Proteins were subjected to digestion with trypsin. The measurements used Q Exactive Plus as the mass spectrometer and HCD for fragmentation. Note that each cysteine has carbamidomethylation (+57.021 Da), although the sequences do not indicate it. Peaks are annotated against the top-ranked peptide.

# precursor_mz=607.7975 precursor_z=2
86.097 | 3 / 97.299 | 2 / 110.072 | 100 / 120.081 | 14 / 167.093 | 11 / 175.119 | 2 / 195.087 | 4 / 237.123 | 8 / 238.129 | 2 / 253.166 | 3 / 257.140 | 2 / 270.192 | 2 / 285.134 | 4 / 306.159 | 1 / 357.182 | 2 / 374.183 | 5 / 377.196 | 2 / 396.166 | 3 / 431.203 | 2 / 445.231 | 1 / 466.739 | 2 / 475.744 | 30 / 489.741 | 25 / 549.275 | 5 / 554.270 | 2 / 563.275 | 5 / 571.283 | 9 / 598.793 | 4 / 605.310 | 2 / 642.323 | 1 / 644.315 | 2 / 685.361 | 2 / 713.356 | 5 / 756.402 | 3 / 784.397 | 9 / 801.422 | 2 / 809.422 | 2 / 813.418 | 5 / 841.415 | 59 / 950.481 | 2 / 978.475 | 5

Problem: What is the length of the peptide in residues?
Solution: Length: 12 residues.

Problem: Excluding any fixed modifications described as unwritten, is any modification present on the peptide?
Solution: No reportable modification.

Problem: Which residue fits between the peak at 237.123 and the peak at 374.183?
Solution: The residue mass of histidine (H) is 137.059, which matches the gap of 137.060.

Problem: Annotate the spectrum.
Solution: {"86.10": "immonium L/I", "110.07": "immonium H", "120.08": "immonium F", "167.09": "int(GH-28)", "195.09": "int(GH)", "237.12": "y2", "238.13": "y2 13C", "253.17": "b2-17", "257.14": "int(HF-28)", "270.19": "b2", "285.13": "int(HF)", "357.18": "b7^2+", "374.18": "y3", "431.20": "y4", "489.74": "b10^2+", "554.27": "b11-18^2+", "563.28": "b11^2+", "571.28": "b5", "598.79": "precursor-18^2+", "642.32": "b6", "644.32": "y7", "685.36": "a7", "713.36": "b7", "756.40": "a8", "784.40": "b8", "813.42": "a9", "841.42": "b9", "950.48": "a10", "978.48": "b10"}

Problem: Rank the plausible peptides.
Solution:
1) LRDADAAAGHFA - 0.99

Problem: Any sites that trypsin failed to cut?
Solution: The peptide has 1, after R2.

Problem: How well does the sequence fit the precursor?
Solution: Calculated m/z 607.7993 implies an error of -2.9 ppm.

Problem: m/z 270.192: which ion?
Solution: m/z 270.192 is labelled b2, which refers to the first 2 residues (LR), charge 1+.

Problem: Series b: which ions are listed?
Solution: b2, b5, b6, b7, b8, b9, b10 and b11.